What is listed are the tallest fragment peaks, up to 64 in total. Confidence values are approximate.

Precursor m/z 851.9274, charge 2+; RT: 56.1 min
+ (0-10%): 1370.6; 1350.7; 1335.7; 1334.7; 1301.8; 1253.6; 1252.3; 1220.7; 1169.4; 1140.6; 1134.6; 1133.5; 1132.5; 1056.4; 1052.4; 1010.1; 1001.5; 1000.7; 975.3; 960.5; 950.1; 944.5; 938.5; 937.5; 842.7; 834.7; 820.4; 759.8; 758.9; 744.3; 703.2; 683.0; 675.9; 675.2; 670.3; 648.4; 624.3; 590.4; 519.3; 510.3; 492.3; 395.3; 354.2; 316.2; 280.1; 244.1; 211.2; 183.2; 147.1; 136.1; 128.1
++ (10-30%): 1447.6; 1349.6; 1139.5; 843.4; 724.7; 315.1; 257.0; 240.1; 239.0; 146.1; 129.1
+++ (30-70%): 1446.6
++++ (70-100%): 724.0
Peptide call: QQPPLSDAYLSGMPAK, probability 99%
Elemental formula: C75H119N19O24S
Precursor error: +0.4 ppm
Share of listed intensity explained: 58%
Cleavages seen: 8 of 15
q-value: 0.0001
Residues whose order the peaks leave open: P4-L5, A8-Y9, S11-M13, P14-K16
Peak identities: [(129.1, "y_1-H2O"), (136.1, "Imm-Y"), (239.0, "b_2-H2O"), (257.0, "b_2"), (315.1, "y_3"), (354.2, "b_3"), (590.4, "y_6"), (703.2, "y_7"), (724.0, "y_14++"), (820.4, "b_8-NH3"), (842.7, "prec-H2O++"), (937.5, "y_9"), (938.5, "y_9 13C"), (1052.4, "y_10"), (1139.5, "y_11"), (1140.6, "y_11 13C"), (1349.6, "y_13"), (1350.7, "y_13 13C"), (1370.6, "b_13-H2O"), (1446.6, "y_14"), (1447.6, "y_14 13C")]

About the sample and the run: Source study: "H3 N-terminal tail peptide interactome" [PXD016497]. The biological material was derived from Xenopus laevis. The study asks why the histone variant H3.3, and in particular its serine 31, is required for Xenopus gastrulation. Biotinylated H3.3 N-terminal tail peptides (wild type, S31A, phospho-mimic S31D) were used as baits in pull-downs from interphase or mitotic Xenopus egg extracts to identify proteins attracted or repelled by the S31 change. Conditions of this sample: material: egg extract; extract: biotinylated H3.3 N-terminal tail peptide pull-down, streptavidin beads. The proteins had been digested by trypsin. The fragmentation method was HCD, and the measurements were made on Orbitrap Fusion. Fragment masses are of low resolution, good to about 0.5 m/z.